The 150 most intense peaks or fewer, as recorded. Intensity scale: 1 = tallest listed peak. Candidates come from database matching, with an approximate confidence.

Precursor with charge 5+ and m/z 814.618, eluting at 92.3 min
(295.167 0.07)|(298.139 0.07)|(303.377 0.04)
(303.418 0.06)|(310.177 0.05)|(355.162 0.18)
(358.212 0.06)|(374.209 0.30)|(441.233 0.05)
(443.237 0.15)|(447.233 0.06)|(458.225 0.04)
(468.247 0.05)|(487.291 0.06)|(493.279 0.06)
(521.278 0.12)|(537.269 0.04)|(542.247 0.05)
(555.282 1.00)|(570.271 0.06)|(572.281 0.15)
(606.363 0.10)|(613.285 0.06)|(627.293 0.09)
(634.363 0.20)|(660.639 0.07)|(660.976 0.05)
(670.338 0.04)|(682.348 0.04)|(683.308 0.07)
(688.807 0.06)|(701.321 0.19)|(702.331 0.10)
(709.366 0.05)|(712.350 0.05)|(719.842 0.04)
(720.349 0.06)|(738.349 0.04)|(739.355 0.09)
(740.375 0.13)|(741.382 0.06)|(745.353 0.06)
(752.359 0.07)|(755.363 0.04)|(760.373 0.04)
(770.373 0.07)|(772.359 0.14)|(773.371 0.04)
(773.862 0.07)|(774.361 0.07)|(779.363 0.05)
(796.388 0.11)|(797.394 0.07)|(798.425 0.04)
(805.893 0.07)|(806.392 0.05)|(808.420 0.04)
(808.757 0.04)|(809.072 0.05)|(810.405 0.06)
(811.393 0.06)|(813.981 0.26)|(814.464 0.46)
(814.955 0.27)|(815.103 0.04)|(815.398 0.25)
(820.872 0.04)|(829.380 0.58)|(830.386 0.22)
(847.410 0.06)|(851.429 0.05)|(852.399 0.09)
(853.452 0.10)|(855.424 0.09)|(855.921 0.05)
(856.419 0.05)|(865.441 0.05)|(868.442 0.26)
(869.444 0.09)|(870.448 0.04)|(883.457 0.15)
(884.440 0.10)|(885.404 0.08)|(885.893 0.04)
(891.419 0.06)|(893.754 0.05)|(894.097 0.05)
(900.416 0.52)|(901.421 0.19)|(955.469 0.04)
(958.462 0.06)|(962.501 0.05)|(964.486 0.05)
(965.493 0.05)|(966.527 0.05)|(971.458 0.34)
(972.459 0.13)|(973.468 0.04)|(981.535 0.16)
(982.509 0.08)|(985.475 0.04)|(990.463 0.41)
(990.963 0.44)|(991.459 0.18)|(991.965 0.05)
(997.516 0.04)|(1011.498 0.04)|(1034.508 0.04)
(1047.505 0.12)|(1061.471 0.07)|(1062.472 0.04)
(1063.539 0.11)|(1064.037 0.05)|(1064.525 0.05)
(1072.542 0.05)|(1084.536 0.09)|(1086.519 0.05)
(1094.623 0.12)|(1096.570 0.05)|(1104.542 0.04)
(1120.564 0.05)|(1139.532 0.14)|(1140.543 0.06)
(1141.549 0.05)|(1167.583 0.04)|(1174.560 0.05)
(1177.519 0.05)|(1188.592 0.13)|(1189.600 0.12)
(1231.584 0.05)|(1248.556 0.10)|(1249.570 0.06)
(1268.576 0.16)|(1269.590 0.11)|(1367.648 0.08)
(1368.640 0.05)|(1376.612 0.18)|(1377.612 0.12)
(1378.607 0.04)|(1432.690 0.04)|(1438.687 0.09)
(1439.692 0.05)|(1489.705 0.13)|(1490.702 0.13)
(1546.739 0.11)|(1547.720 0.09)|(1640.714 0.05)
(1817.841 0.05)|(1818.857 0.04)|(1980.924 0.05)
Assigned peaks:
310.177	y2
447.233	y3
738.349	y5
852.399	y6
965.493	y7
1139.532	y8
570.271	y8++
1268.576	y9
1367.648	y10
1438.687	y11
719.842	y11++
1640.714	y13
820.872	y13++
885.404	y14++
990.463	y16++
660.639	y16+++
853.452	b8
1094.623	b10
1231.584	y21-H2O++
660.976	y16+++ isotope
720.349	y11++ isotope
990.963	y16++ isotope
991.459	y16++ 2nd isotope
991.965	y16++ 3rd isotope
1140.543	y8 isotope
1141.549	y8 2nd isotope
1269.590	y9 isotope
1368.640	y10 isotope
1439.692	y11 isotope
Candidate peptides:
#1 IIPTLEEGLQLPSPTATSQLPLESDAVEC[+71.0371]LNYQHYK - 0.90
Molecular formula: C181H286N44O60S
Calculated monoisotopic mass: 4068.0402 Da
Matched intensity: 19%
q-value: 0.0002
Protein: Heterogeneous nuclear ribonucleoprotein K (HNRNPK, P61978)
Order not fixed by the main ion series: I1-G8, L9-Q10, L11-L20, P21-L22, S24-D25, Y32-Q33, Y35-K36

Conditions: Species sampled: Homo sapiens. Recorded for this sample: material: anti-Flag immunoprecipitate from whole-cell lysate; extract: Flag affinity pull-down, SDS-PAGE gel bands. The peptides result from digestion with trypsin. The spectra come from Q Exactive HF, and fragmentation was by HCD.